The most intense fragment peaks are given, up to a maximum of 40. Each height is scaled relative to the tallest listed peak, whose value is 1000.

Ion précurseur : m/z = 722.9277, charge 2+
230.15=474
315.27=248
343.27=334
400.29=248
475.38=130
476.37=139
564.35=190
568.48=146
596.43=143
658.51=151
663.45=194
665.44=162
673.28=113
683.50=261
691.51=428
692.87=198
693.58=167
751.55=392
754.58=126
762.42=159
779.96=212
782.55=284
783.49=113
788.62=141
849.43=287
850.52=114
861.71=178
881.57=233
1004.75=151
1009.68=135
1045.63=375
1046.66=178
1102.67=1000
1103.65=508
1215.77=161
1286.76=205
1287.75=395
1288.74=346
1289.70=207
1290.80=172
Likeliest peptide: [+229.1629]-IGPVSVVGAGFGR
Probability correct: 99%
Share of listed intensity explained: 55%
Bond coverage: 7 of 12
Neutral mass: 1443.841 Da
Order not fixed by the main ion series: P3-V4, G8-A9, G10-R13
Annotated peaks: y12 (1102.67); y12 isotope (1103.65); y11 (1045.63); b1 (343.27); y9 (849.43); b6 (782.55); b5 (683.50); a1 (315.27); b2 (400.29); b7 (881.57); y7 (663.45); y6 (564.35); y11 isotope (1046.66); b5-H2O (665.44); y8 (762.42); a4 (568.48); b4 (596.43); b9 (1009.68); a6 (754.58); y9 isotope (850.52); b6 isotope (783.49)

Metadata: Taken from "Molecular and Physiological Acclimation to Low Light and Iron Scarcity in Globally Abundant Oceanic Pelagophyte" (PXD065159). The sample originates from Pelagomonas calceolata. Experimental condition: strain: CCMP1756; material: cells; medium: Aquil synthetic seawater; mixed conditions: iron replete, deplete and resupply at high and low light, day and night, plus pooled reference; fraction: 9. The peptides come from proteins digested with trypsin. The measurements used LTQ Orbitrap Velos as the mass spectrometer and CID for fragmentation. Fragment masses are of low resolution, good to about 0.5 m/z.